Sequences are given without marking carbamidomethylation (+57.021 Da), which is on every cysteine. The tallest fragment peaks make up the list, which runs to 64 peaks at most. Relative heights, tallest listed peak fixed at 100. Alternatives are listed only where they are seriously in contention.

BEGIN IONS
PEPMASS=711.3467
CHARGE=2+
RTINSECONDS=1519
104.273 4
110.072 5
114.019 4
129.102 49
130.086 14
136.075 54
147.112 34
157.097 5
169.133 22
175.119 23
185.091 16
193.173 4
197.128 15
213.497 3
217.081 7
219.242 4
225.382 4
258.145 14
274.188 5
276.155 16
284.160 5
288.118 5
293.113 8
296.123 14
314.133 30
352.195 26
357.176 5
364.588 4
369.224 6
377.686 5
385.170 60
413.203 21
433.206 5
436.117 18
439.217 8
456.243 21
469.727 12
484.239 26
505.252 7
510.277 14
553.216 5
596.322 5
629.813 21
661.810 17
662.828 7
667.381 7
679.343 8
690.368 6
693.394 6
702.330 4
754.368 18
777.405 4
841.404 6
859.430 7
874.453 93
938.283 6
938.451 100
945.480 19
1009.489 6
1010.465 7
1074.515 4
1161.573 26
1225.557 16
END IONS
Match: VPSEAPSPM[+15.9949]PTHR
Posterior probability: 99%
Modified residues: oxidation on M9 | Calculated monoisotopic mass: 1420.6769 Da | Error: +1.4 ppm | Intensity explained: 58% | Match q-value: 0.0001 | Taxon: Mus musculus | Order taken from the database: P8-M9, P10-H12
Fragment ions: y(1) = 175.119; y(4) = 510.277; y(6) = 754.368; y(6) 2+ = 377.686; y(7) = 841.404; y(8) = 938.451; y(8) 2+ = 469.727; y(9) = 1009.489; y(9) 2+ = 505.252; y(11) = 1225.557; y(12) 2+ = 661.810; b(2) = 197.128; b(3) = 284.160; b(4) = 413.203; b(5) = 484.239; y(6)-CH4SO = 690.368; y(8)-CH4SO = 874.453; y(12)-CH4SO 2+ = 629.813; a(2) = 169.133; a(5) = 456.243; prec-CH4SO 2+ = 679.343; prec-H2O 2+ = 702.330; int(SEA) = 288.118; int(PSE-H2O) = 296.123; int(PSE) = 314.133; int(PSEA) = 385.170; Imm-H = 110.072

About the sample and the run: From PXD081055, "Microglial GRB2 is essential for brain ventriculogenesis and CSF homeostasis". The sample analysed here came from Mus musculus. Whole brain lysed in RIPA, reduced, alkylated, chloroform/methanol precipitated, LysC/trypsin digested, C18 desalted; nanoLC (nanoACQUITY C18, 180 min gradient) on Q Exactive Plus, data-dependent top-20 HCD, label-free quantification. Digested with trypsin. Data were collected with HCD fragmentation on Q Exactive Plus.